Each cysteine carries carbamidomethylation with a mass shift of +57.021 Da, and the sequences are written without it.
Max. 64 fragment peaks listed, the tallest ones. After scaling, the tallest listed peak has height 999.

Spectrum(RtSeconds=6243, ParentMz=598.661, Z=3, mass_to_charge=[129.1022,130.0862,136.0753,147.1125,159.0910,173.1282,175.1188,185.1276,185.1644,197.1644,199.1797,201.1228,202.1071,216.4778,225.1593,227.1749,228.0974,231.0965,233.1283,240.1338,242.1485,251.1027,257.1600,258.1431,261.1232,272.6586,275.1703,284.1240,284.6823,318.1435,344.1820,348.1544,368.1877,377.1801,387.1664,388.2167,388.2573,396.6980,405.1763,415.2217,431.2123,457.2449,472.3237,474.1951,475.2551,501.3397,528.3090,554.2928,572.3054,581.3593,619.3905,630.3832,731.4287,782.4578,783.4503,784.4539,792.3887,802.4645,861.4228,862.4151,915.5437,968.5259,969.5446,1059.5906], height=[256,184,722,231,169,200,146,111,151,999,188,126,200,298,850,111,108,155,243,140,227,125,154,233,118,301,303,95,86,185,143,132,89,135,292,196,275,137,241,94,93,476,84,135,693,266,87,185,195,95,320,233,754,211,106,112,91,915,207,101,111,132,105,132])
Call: [Delta:H(2)C(2)]-VVYSPYGSLATEILQK (0.90)
Mods: an acetaldehyde adduct on the N-terminus | Theoretical neutral mass: 1792.9611 Da | Matched intensity: 74% | Backbone bonds with an ion: 14 of 15 | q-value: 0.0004 | Neutral mass: 1792.961 Da
Peak assignments: 129.1022 -> y1-H2O, 130.0862 -> y1-NH3, 136.0753 -> imm(Y), 147.1125 -> y1, 173.1282 -> SL-CO internal, 185.1276 -> LA internal, 197.1644 -> a2, 199.1797 -> IL-CO internal, 201.1228 -> SL internal, 225.1593 -> b2, 227.1749 -> IL internal, 231.0965 -> TE internal, 233.1283 -> PY-CO internal, 242.1485 -> LQ internal, 251.1027 -> YS internal, 257.1600 -> y2-H2O, 258.1431 -> y2-NH3, 261.1232 -> PY internal, 275.1703 -> y2, 318.1435 -> PYG internal, 344.1820 -> TEI internal, 348.1544 -> YSP internal, 388.2167 -> b3, 388.2573 -> y3, 405.1763 -> SPYG internal, 457.2449 -> b4-H2O, 475.2551 -> b4, 501.3397 -> y4, 554.2928 -> b5-H2O, 572.3054 -> b5, 630.3832 -> y5, 731.4287 -> y6, 784.4539 -> y7-H2O, 792.3887 -> b7, 802.4645 -> y7, 861.4228 -> b8-H2O, 915.5437 -> y8, 1059.5906 -> y10

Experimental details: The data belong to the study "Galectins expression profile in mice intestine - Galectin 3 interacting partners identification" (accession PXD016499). The specimen is from Mus musculus. Experimental condition: strain: C57BL/6; material: jejunum enterocytes. Digestion: trypsin. Fragmented by HCD.